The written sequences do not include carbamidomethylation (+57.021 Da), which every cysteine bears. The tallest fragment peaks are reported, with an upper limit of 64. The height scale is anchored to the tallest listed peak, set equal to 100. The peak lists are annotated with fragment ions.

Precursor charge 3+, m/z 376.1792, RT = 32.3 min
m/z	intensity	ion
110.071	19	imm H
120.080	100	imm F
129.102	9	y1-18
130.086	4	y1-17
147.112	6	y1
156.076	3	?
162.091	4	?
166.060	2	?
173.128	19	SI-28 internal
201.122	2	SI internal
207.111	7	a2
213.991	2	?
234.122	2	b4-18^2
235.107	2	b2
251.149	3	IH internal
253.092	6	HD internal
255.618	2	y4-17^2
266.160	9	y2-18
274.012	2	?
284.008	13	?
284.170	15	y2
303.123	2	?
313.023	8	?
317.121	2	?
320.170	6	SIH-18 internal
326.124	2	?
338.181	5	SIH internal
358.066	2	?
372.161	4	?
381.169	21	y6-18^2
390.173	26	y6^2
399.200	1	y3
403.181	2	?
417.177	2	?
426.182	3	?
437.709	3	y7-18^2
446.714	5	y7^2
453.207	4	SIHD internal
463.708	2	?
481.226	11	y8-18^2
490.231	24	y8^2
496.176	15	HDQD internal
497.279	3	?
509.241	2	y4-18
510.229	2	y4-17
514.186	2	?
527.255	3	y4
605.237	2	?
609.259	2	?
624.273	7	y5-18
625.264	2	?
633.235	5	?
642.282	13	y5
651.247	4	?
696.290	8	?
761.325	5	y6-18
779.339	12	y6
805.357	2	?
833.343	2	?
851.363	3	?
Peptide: FSIHDQDHK, probability 0.99
Mods: none
Error: -4.0 ppm
Explained intensity: 80%
Backbone bonds with an ion: 8 of 8
Protein's organism: Homo sapiens
Observed mass: 1125.516 Da

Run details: Organism(s): Homo sapiens. Digestion enzyme: trypsin. The spectra were recorded with HCD fragmentation.